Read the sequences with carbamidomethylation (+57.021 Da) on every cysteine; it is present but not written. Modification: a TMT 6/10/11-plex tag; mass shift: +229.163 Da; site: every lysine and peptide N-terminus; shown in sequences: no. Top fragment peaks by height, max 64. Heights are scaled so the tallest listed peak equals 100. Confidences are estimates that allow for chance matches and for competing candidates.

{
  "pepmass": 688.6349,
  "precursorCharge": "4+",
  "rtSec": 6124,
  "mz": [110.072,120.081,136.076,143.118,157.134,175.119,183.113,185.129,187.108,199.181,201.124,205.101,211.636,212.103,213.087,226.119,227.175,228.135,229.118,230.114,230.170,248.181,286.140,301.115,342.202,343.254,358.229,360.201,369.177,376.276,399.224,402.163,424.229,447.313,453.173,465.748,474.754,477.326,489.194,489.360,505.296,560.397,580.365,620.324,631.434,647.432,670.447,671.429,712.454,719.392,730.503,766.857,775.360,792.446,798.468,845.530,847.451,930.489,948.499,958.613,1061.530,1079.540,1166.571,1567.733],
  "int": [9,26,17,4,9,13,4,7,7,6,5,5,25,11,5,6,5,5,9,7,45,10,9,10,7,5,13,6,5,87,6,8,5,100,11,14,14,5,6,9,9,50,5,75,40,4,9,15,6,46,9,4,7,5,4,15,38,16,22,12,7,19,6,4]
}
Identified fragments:
ion	m/z
y1 +K	376.276
y2 +A	447.313
y3 +L	560.397
y4 +A	631.434
y5 +V	730.503
y6 +D	845.530
y7 +L	958.613
b1 +Q	358.229
b2 +F	505.296
b3 +D	620.324
b4 +V	719.392
b5 +Q	847.451
b6 +T	948.499
b7 +M	1079.540
b8 +S	1166.571
b12	1567.733
b6-H2O	930.489
b7-H2O	1061.530
int AL-CO	157.134
int AL	185.129
int II-CO	199.181
int DI-CO	201.124
int QT-H2O	212.103
int II	227.175
int VQ	228.135
int DI	229.118
int QT	230.114
int GDI	286.140
int QGD	301.115
int DII	342.202
int GDII	399.224
int TQGD	402.163
immonium F	120.081
tag ion	230.170
Best candidate: QFDVQTMSTQGDIILDVALAK
How sure: 99%
Theoretical neutral mass: 2750.4930 Da; Share of listed intensity explained: 75%; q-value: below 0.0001; Precursor neutral mass: 2750.510 Da; Residues the ladder does not order: T9-D12

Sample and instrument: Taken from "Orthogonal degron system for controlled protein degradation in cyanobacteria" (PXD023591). Sample organism: Synechococcus elongatus PCC 7942 = FACHB-805. Recorded for this sample: strain: PCC 7942; method: TMT labelling, nanoLC-MS/MS Q Exactive HF-X, HCD DDA; mixed conditions: uninduced, 2 h induced, 4 h induced degron system (3 replicates each). Proteolysis: trypsin.